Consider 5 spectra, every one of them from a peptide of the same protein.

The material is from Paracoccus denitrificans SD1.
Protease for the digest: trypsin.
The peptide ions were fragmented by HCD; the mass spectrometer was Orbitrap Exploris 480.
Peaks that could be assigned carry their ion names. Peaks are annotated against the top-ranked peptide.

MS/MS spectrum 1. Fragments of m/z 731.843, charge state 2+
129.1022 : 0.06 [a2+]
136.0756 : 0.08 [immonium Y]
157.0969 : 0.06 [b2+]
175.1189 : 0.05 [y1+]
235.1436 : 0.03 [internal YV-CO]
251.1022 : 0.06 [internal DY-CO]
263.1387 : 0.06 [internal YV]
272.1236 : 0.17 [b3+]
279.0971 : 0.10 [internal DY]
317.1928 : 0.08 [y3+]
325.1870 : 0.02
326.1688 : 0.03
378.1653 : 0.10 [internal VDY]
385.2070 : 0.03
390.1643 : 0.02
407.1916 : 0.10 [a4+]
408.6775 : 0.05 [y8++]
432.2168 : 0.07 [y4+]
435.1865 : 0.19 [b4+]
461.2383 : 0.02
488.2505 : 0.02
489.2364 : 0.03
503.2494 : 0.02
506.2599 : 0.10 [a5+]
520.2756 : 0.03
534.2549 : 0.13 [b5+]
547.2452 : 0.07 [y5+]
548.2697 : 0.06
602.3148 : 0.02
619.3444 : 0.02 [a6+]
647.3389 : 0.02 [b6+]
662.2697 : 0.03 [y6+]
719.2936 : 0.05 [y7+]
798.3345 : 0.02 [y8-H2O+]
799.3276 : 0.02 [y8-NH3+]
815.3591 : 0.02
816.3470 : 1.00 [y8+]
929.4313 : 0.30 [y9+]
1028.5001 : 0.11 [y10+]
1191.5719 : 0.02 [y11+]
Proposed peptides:
1. GVDYVIPGN(deam)DDAAR (confidence 99%)

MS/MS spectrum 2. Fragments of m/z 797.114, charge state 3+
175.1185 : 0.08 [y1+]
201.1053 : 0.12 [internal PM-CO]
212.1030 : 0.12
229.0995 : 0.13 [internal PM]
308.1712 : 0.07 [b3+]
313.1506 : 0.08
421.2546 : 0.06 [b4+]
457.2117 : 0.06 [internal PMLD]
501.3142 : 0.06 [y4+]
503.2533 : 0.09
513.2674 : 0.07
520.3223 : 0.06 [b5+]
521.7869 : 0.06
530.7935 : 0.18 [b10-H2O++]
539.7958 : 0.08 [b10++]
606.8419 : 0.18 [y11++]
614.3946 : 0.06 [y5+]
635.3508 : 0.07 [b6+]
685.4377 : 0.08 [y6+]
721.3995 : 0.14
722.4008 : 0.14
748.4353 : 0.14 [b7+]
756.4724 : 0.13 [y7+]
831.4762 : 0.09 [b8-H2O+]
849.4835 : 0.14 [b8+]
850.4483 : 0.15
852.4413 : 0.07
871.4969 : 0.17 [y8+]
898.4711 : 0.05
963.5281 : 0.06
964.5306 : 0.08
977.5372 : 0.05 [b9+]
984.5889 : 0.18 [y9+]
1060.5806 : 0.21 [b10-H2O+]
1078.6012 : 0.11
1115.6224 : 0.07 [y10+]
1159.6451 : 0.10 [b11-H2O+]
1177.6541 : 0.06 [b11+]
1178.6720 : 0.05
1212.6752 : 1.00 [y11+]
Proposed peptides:
1. GIHIVDLTQTVPMLDAALQVVR (confidence 99%)

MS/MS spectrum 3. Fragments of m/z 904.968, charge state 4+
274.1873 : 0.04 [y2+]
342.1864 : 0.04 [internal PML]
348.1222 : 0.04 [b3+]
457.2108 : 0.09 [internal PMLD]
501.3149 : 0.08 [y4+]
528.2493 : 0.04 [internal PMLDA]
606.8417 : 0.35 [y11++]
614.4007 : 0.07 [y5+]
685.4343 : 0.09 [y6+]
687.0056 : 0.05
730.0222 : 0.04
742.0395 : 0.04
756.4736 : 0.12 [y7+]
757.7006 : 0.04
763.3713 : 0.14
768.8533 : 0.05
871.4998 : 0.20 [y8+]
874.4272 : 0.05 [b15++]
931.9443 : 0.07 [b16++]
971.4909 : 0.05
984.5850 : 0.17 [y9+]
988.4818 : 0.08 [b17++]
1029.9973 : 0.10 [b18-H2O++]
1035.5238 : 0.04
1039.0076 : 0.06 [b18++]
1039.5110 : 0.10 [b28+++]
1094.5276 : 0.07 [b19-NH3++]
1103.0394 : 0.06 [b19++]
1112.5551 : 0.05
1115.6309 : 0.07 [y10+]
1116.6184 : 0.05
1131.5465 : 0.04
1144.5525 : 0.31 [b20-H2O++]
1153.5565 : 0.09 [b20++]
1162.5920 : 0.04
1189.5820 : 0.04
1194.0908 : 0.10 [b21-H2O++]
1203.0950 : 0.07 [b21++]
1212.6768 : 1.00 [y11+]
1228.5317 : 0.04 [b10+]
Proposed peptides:
1. M(ox)AEFIYGERN(deam)GIHIVDLTQTVPMLDAALQVVR (confidence 90%)

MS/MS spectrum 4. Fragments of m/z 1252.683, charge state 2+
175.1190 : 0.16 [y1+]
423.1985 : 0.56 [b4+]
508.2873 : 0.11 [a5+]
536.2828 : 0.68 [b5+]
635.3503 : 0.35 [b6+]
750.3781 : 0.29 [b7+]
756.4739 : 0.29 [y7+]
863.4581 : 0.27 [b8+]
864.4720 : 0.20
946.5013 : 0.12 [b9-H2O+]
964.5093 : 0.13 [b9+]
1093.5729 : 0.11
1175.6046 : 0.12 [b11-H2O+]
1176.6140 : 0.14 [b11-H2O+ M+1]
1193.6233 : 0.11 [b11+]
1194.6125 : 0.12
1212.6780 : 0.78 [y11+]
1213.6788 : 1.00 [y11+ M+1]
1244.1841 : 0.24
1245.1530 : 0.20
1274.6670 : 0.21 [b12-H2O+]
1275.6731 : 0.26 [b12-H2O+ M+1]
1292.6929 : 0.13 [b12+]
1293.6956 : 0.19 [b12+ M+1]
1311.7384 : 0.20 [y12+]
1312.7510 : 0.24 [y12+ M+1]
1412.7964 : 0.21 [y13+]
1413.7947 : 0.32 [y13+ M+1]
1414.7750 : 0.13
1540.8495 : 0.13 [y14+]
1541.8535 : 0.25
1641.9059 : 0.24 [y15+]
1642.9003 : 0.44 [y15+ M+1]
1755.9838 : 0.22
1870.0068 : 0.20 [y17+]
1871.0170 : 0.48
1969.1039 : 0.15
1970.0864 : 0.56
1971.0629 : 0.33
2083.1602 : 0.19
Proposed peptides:
1. N(deam)GIHIVDLTQTVPMLDAALQVVR (confidence 95%)

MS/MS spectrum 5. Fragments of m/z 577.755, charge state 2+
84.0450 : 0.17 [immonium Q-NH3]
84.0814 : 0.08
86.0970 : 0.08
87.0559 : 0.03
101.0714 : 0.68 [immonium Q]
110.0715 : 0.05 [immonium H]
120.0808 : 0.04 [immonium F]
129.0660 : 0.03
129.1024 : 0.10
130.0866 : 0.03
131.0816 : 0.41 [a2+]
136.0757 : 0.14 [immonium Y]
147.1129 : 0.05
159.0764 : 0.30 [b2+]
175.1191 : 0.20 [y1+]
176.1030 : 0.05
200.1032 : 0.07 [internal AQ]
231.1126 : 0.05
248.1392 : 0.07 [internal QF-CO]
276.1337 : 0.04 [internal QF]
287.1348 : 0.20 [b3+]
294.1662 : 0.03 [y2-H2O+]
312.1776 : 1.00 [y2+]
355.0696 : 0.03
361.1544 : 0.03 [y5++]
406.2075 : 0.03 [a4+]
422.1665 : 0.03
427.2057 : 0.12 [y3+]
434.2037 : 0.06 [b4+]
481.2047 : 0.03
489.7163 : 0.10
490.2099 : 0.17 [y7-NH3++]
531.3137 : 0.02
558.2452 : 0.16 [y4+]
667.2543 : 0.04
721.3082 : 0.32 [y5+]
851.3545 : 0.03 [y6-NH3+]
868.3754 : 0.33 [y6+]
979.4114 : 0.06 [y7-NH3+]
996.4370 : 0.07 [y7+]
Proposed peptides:
1. SAQFYMN(deam)HR (confidence 99%)

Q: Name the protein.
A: Small ribosomal subunit protein uS2 (rpsB, A1B8E9).

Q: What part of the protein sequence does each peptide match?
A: MAEFIYGERNGIHIVDLTQTVPMLDAALQVVR (31-62), NGIHIVDLTQTVPMLDAALQVVR (40-62), GIHIVDLTQTVPMLDAALQVVR (41-62), SAQFYMNHR (91-99), GVDYVIPGNDDAAR (198-211).

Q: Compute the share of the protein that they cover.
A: Covered residues: 55/261 (21%).